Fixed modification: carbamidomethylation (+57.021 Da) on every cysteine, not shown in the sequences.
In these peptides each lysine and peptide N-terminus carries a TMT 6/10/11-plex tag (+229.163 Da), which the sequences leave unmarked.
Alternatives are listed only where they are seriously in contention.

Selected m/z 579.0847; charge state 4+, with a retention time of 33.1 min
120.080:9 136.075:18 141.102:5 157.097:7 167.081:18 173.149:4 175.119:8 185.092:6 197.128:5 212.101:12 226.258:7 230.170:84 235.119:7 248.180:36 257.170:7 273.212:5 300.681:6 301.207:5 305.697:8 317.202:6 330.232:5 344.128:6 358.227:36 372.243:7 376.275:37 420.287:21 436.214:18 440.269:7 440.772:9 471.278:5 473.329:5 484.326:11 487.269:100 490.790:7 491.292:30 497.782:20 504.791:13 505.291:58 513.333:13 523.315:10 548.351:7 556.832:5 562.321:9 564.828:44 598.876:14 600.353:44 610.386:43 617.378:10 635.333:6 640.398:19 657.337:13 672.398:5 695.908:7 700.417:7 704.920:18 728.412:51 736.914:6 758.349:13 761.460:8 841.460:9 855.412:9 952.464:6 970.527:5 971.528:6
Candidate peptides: {"AADLQLEM[+15.9949]TQKPHK": "very strong, 99%"}
PTMs: oxidation on M8; Precursor error: -1.5 ppm; Intensity explained: 47%; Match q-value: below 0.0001; Taxon: Homo sapiens; Observed mass: 2312.310 Da
Ion assignments: 230.170 (whole tag) | 257.170 (y2++) | 273.212 (a1) | 301.207 (b1) | 305.697 (y3++) | 372.243 (b2) | 376.275 (y1) | 484.326 (y4++) | 487.269 (b3) | 513.333 (y2) | 548.351 (y5++) | 598.876 (y6++) | 600.353 (b4) | 610.386 (y3) | 640.398 (y7-CH4SO++) | 672.398 (y7++) | 700.417 (a5) | 704.920 (y8-CH4SO++) | 728.412 (b5) | 736.914 (y8++) | 970.527 (b7)

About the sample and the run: Sample species: Homo sapiens. Recorded for this sample: strain: SaOS-2; material: osteosarcoma cells; tmt mix: MST4 overexpression and empty vector control, three replicates each. Digestion was done with trypsin. Acquisition details: instrument Orbitrap Fusion, fragmentation HCD.